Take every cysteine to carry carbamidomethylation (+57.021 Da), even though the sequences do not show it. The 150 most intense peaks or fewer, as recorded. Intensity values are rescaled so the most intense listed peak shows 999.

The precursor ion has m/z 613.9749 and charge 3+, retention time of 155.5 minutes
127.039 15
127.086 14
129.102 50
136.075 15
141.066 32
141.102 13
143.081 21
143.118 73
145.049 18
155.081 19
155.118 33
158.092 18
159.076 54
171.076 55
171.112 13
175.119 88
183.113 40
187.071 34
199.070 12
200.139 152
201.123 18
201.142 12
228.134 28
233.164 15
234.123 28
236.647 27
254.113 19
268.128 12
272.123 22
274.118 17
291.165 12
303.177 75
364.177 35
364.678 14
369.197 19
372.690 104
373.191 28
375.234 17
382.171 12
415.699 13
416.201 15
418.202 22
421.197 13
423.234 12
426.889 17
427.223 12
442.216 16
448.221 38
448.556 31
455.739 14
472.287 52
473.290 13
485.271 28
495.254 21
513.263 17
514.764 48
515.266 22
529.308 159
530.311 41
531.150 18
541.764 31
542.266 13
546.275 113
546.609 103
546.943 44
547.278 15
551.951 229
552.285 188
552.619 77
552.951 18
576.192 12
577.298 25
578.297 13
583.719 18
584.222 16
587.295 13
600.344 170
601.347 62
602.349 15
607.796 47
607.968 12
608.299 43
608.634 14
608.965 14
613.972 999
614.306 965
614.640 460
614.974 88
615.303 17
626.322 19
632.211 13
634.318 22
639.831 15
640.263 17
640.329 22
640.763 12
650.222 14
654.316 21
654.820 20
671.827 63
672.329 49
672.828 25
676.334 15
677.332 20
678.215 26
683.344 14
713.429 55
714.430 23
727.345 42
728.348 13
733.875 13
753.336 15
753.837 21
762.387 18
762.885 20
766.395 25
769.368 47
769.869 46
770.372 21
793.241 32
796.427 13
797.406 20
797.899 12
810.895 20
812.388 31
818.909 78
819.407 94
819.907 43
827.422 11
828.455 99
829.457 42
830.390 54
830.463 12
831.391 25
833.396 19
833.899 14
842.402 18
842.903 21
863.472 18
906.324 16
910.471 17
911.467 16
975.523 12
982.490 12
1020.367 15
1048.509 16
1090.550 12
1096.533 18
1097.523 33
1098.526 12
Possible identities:
1. GEP(+15.99)GLRGEIGNP(+15.99)GRDGAR - 0.70
2. something unlisted - 0.30
Peak identities: y1-NH3 158.092, a2 159.076, y1 175.119, b2 187.071, a3 272.123, y3 303.177, y7-NH3²⁺ 364.177, y7-NH3²⁺ 13C 364.678, y7²⁺ 372.690, y7²⁺ 13C 373.191, y4 418.202, y8-NH3²⁺ 421.197, y10²⁺ 514.764, y10²⁺ 13C 515.266, y16³⁺ 551.951, y16³⁺ 13C 552.285, y16³⁺ 13C2 552.619, y16³⁺ 13C3 552.951, y12²⁺ 607.796, p-H2O³⁺ 607.968, y12²⁺ 13C 608.299, p³⁺ 613.972, p³⁺ 13C 614.306, p³⁺ 13C2 614.640, p³⁺ 13C3 614.974, b6 626.322, y13-NH3²⁺ 677.332, b7 683.344, y7-NH3 727.345, y7-NH3 13C 728.348, y14-NH3²⁺ 733.875, y15-NH3²⁺ 762.387, y15-NH3²⁺ 13C 762.885, b15²⁺ 769.368, b15²⁺ 13C 769.869, b15²⁺ 13C2 770.372, b8 812.388, y16-NH3²⁺ 818.909, y16-NH3²⁺ 13C 819.407, y16-NH3²⁺ 13C2 819.907, y16²⁺ 827.422, b17²⁺ 833.396, b17²⁺ 13C 833.899, b10 982.490, b11 1096.533

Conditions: The sample was taken from Homo sapiens. Conditions of this sample: material: normal distant gastric mucosa ECM (decellularized); clinical group: gastric adenocarcinoma patient. The proteins had been digested by trypsin. The measurements used Q Exactive as the mass spectrometer and HCD for fragmentation.